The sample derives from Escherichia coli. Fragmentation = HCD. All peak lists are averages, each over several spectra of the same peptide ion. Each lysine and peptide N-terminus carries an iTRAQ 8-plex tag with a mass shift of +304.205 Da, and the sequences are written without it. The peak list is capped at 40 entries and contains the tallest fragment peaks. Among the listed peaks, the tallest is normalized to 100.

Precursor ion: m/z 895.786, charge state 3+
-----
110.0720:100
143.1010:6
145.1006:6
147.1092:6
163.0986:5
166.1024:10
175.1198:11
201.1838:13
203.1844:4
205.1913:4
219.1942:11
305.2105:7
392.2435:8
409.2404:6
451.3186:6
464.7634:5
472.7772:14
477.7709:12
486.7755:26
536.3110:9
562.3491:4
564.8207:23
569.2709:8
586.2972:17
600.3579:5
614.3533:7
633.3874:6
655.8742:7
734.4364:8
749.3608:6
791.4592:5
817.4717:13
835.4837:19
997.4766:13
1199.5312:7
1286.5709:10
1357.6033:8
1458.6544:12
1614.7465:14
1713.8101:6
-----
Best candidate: SIGATTHVGVTASSDTFYPGQER
Conf.: near certain
Intensity explained: 77%
Cleavages seen: 16 of 22
Protein: Uridine phosphorylase (udp, P12758)
Location: 146-168
Taxon: Escherichia coli
Order taken from the database: I2-G3, S14-D15, T16-F17, P19-E22
Matched peaks:
-----
110.0720:100 imm(H)
143.1010:6 ?
145.1006:6 ?
147.1092:6 ?
163.0986:5 ?
166.1024:10 ?
175.1198:11 y1
201.1838:13 ?
203.1844:4 ?
205.1913:4 ?
219.1942:11 ?
305.2105:7 cleaved tag
392.2435:8 b1
409.2404:6 ?
451.3186:6 ?
464.7634:5 ?
472.7772:14 ?
477.7709:12 b7-H2O^2+
486.7755:26 b7^2+
536.3110:9 b8^2+
562.3491:4 b3
564.8207:23 b9^2+
569.2709:8 y5-NH3
586.2972:17 y5
600.3579:5 ?
614.3533:7 b10^2+
633.3874:6 b4
655.8742:7 b11-H2O^2+
734.4364:8 b5
749.3608:6 y6
791.4592:5 ?
817.4717:13 b6-H2O
835.4837:19 b6
997.4766:13 y8
1199.5312:7 y10
1286.5709:10 y11
1357.6033:8 y12
1458.6544:12 y13
1614.7465:14 y15
1713.8101:6 y16
-----